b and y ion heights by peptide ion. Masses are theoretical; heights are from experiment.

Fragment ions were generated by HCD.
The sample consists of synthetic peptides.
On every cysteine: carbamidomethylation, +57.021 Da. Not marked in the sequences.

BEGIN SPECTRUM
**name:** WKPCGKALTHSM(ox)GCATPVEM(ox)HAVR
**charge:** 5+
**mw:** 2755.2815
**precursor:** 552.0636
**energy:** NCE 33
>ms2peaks
> 175.119:23 [y1]
> 241.645:19 [y4^2]
> 253.132:4 [b6^3]
> 274.187:11 [y2]
> 315.163:12 [y5^2]
> 318.832:4 [y8^3]
> 345.224:37 [y3]
> 379.684:11 [y6^2]
> 393.875:4 [b10^3]
> 429.219:7 [y7^2]
> 477.745:100 [y8^2]
> 482.283:53 [y4]
> 497.556:6 [y13^3]
> 521.779:3 [b9^2]
> 528.269:8 [y9^2]
> 544.248:15 [b14^3]
> 563.787:5 [y10^2]
> 567.927:7 [b15^3]
> 601.609:7 [b16^3]
> 629.319:28 [y5]
> 643.803:19 [y11^2]
> 667.310:5 [y18^3]
> 672.313:8 [y12^2]
> 745.831:17 [y13^2]
> 758.361:45 [y6]
> 782.359:6 [y21^3]
> 815.868:5 [b14^2]
> 851.387:9 [b15^2]
> 857.430:14 [y7]
> 901.910:4 [b16^2]
> 954.483:41 [y8]
> 1055.530:4 [y9]
END SPECTRUM

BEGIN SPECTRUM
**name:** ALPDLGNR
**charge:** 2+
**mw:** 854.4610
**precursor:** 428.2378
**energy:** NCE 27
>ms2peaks
> 175.119:1 [y1]
> 185.128:8 [b2]
> 230.137:1 [y4^2]
> 282.181:1 [b3]
> 289.162:1 [y2]
> 336.177:100 [y6^2]
> 346.183:7 [y3]
> 392.719:1 [y7^2]
> 397.208:1 [b4]
> 459.267:20 [y4]
> 510.292:1 [b5]
> 574.294:17 [y5]
> 671.347:35 [y6]
> 784.431:1 [y7]
END SPECTRUM

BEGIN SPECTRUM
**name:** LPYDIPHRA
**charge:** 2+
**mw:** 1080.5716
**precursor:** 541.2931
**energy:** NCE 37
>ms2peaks
> 211.144:16 [b2]
> 240.638:2 [y4^2]
> 246.156:5 [y2]
> 297.180:1 [y5^2]
> 374.207:3 [b3]
> 383.215:5 [y3]
> 436.225:2 [y7^2]
> 480.268:100 [y4]
> 484.751:18 [y8^2]
> 489.234:17 [b4]
> 593.352:55 [y5]
> 708.379:52 [y6]
> 871.442:58 [y7]
> 968.495:17 [y8]
END SPECTRUM